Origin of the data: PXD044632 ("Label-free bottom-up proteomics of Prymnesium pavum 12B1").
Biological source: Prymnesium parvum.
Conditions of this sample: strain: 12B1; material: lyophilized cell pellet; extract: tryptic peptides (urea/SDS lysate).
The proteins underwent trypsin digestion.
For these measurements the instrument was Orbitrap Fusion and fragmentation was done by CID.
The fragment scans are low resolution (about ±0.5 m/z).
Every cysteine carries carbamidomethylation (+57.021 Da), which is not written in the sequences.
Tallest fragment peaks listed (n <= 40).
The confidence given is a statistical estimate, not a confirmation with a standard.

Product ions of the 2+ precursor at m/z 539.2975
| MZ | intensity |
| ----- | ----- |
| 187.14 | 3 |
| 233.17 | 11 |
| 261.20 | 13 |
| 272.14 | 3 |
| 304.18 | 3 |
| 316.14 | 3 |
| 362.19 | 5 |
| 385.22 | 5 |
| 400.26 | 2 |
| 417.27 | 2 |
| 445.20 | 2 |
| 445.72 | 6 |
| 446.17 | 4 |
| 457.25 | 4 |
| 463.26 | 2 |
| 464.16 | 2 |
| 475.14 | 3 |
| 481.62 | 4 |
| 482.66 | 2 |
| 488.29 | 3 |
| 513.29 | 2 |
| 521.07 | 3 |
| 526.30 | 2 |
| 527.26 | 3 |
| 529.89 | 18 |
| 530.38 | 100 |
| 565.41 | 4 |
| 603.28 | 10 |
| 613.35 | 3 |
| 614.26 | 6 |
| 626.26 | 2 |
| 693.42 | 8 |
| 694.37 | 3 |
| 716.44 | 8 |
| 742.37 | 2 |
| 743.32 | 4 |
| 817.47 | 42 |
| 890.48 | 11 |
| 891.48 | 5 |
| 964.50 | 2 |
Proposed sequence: IFTIDALER, probability 99%
Chemical formula: C49H80N12O15; Calculated monoisotopic mass: 1076.5866 Da; Cleavages seen: 7 of 8; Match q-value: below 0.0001; Protein match: EF-hand domain-containing protein (AB1Y20_016585, A0AB34IBS7); Position in protein: 645-653; Species: Prymnesium parvum; Order not shown by the fragments: E8-R9
Marked peaks:
530.38	precursor-H2O^2+
817.47	y7
261.20	b2
233.17	a2
603.28	y5
716.44	y6
362.19	b3
457.25	b4-H2O
304.18	y2
488.29	y4
417.27	y3
964.50	y8
400.26	y3-NH3